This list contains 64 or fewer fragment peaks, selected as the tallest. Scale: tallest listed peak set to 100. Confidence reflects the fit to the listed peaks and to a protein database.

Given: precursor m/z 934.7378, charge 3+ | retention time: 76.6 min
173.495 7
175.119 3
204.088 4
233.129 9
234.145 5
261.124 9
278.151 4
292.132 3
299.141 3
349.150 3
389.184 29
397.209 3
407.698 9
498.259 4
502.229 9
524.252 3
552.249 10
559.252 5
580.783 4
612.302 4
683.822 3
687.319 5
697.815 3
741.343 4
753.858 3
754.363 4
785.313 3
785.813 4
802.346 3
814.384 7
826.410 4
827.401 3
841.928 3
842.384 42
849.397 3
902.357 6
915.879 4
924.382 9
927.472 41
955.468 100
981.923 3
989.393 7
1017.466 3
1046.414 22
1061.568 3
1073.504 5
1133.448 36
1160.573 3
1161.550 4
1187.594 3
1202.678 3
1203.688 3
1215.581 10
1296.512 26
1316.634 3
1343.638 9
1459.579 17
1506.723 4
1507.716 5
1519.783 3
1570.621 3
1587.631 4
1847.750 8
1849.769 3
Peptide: TREDGPWIPYQYYSGSC(cm)ENTYSK [99%]
Modifications: carboxymethylation on C17 | Elemental formula: C124H172N30O43S | Calculated mass: 2801.1915 Da | Mass error: +0.0 ppm | Cleavages seen: 16 of 22
Explained peaks:
* 233.129 = int. PY-CO
* 234.145 = y2
* 261.124 = int. PY
* 292.132 = int. YQ
* 389.184 = int. PYQ
* 397.209 = y3
* 498.259 = y4
* 502.229 = b4
* 552.249 = int. PYQY
* 559.252 = b5
* 612.302 = y5
* 741.343 = y6
* 753.858 = b12²⁺
* 754.363 = b12²⁺ M+1
* 785.313 = y13-H2O²⁺
* 785.813 = y13-NH3²⁺
* 802.346 = int. PYQYYS
* 814.384 = a7
* 842.384 = b7
* 902.357 = y7
* 924.382 = y15²⁺
* 927.472 = a8
* 955.468 = b8
* 989.393 = y8
* 1046.414 = y9
* 1133.448 = y10
* 1187.594 = a10
* 1215.581 = b10
* 1296.512 = y11
* 1343.638 = b11
* 1459.579 = y12
* 1506.723 = b12
* 1507.716 = b12 M+1
* 1570.621 = y13-NH3
* 1587.631 = y13
* 1847.750 = y15

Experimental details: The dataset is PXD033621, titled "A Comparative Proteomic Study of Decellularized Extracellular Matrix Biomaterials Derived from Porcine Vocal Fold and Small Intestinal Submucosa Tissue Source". Material from Sus scrofa was analysed. Sample conditions: material: vocal fold; treatment: decellularized. The proteins were cleaved with trypsin. The instrument in this experiment was Orbitrap Fusion.